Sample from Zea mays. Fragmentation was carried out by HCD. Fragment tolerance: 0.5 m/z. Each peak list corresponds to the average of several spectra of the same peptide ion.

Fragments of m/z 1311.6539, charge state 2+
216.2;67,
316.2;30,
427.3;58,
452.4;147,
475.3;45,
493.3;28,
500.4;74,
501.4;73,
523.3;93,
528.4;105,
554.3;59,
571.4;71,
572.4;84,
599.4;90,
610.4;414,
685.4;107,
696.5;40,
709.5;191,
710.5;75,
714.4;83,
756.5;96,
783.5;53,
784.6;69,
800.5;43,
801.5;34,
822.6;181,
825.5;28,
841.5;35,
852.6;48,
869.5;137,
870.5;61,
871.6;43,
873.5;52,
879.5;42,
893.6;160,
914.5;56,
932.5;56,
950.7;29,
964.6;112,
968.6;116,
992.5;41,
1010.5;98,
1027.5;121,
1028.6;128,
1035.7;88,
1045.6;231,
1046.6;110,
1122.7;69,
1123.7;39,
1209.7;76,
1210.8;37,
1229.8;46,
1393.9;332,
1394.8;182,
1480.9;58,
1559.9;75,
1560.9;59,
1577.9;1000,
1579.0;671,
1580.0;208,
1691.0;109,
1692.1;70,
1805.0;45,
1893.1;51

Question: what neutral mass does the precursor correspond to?
The calculation (m/z − 1.00728) × 2 returns 2621.293 Da.

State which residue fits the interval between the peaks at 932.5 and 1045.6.
The two peaks differ by 113.1; this matches leucine or isoleucine (L/I), residue mass 113.1.

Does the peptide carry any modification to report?
Nope.

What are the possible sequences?
1. TASQSAANSNLPSPSSSAAALVSAFASK [0.99]

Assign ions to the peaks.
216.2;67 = y2-H2O+,
316.2;30 = ?,
427.3;58 = ?,
452.4;147 = y4+,
475.3;45 = b5+,
493.3;28 = ?,
500.4;74 = ?,
501.4;73 = ?,
523.3;93 = y5+,
528.4;105 = b6-H2O+,
554.3;59 = ?,
571.4;71 = ?,
572.4;84 = ?,
599.4;90 = b7-H2O+,
610.4;414 = y6+,
685.4;107 = ?,
696.5;40 = ?,
709.5;191 = y7+,
710.5;75 = y7+ isotope,
714.4;83 = b8-NH3+,
756.5;96 = ?,
783.5;53 = ?,
784.6;69 = ?,
800.5;43 = b9-H2O+,
801.5;34 = ?,
822.6;181 = y8+,
825.5;28 = ?,
841.5;35 = ?,
852.6;48 = ?,
869.5;137 = ?,
870.5;61 = ?,
871.6;43 = ?,
873.5;52 = ?,
879.5;42 = ?,
893.6;160 = y9+,
914.5;56 = b10-H2O+,
932.5;56 = b10+,
950.7;29 = ?,
964.6;112 = y10+,
968.6;116 = ?,
992.5;41 = ?,
1010.5;98 = ?,
1027.5;121 = b11-H2O+,
1028.6;128 = b11-NH3+,
1035.7;88 = y11+,
1045.6;231 = b11+,
1046.6;110 = b11+ isotope,
1122.7;69 = y12+,
1123.7;39 = y12+ isotope,
1209.7;76 = y13+,
1210.8;37 = y13+ isotope,
1229.8;46 = b13+,
1393.9;332 = y15+,
1394.8;182 = y15+ isotope,
1480.9;58 = y16+,
1559.9;75 = y17-H2O+,
1560.9;59 = ?,
1577.9;1000 = y17+,
1579.0;671 = y17+ isotope,
1580.0;208 = ?,
1691.0;109 = y18+,
1692.1;70 = y18+ isotope,
1805.0;45 = y19+,
1893.1;51 = ?

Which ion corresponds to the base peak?
At m/z 1577.9: y17+, corresponding to the last 17 residues (PSPSSSAAALVSAFASK), charge 1+.